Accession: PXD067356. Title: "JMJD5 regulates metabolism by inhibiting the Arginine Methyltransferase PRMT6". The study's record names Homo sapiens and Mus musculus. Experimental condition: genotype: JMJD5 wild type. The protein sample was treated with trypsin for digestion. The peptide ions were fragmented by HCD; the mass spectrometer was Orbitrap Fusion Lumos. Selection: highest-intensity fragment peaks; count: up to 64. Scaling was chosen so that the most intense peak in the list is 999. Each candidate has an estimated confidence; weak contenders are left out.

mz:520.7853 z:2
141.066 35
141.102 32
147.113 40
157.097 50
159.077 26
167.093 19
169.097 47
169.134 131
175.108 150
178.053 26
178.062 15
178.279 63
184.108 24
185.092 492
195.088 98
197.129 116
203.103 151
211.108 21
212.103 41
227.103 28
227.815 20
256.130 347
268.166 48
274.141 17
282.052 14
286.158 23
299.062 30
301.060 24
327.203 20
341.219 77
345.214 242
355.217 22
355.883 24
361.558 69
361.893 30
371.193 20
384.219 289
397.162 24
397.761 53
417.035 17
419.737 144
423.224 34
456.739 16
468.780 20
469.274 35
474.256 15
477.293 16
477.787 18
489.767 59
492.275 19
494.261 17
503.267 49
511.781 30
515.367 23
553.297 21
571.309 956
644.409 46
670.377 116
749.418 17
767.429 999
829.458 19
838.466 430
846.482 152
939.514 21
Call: TTAPVPEPTK (confident, 99%)
Modified residues: none | Formula: C46H77N11O16 | Theoretical neutral mass: 1039.5550 Da | Error: +1.0 ppm | Explained intensity: 79% | Backbone bonds with an ion: 8 of 9 | Protein: Zinc finger CCCH domain-containing protein 18 (ZC3H18, Q86VM9) | Residues: 652-661 | Measured neutral mass: 1039.556 Da | Order not fixed by the main ion series: P8-T9
Ions assigned: 141.102 is int. AP-CO; 147.113 is y1; 169.097 is int. AP; 169.134 is int. PV-CO; 175.108 is a2; 185.092 is b2-H2O; 197.129 is int. PV; 203.103 is b2; 227.103 is int. PE; 256.130 is b3-H2O; 268.166 is int. APV; 274.141 is b3; 286.158 is y5^2; 327.203 is y3-H2O; 345.214 is y3; 371.193 is b4; 384.219 is y7^2; 419.737 is y8^2; 423.224 is int. PVPE; 474.256 is y4; 511.781 is precursor-H2O^2; 553.297 is y5-H2O; 571.309 is y5; 670.377 is y6; 749.418 is y7-H2O; 767.429 is y7; 838.466 is y8; 939.514 is y9